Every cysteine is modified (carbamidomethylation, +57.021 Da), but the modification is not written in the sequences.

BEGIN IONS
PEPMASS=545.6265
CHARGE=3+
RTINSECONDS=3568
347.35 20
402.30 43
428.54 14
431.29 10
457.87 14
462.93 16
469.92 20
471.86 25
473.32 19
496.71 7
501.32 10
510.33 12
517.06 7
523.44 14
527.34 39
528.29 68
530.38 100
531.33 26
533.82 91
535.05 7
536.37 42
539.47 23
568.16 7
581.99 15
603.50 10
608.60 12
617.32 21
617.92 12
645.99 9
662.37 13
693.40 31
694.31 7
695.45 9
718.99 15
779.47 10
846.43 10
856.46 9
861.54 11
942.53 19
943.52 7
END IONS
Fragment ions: 402.30 -> y4, 473.32 -> y5, 530.38 -> y6, 693.40 -> y7, 347.35 -> y7^2+, 856.46 -> y8, 536.37 -> y10^2+, 779.47 -> b7, 942.53 -> b8, 471.86 -> b8^2+, 581.99 -> b10^2+, 617.32 -> b11^2+, 645.99 -> b12^2+, 695.45 -> b13^2+, 527.34 -> y10-18^2+, 462.93 -> b8-18^2+, 531.33 -> y6 isotope, 694.31 -> y7 isotope, 943.52 -> b8 isotope
Ranking:
1. LSHLLSQYYGAGVAR, very high, 99%
Molecular formula: C74H115N21O21; Precursor error: +0.0 ppm; Intensity explained: 54%; Bonds covered: 8 of 14; Protein match: N-acetylmuramoyl-L-alanine amidase (PGLYRP2, Q96PD5); Position in protein: 296-310; Specificity: one end was not made by the enzyme

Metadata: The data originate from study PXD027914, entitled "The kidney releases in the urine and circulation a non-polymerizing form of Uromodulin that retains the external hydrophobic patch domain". Sample from Homo sapiens. Recorded for this sample: method: Orbitrap Fusion Lumos, trypsin digest, CID. Protein cleavage by trypsin. Tandem mass spectra were obtained by CID. Low-resolution MS/MS; allow 0.5 m/z on fragment masses.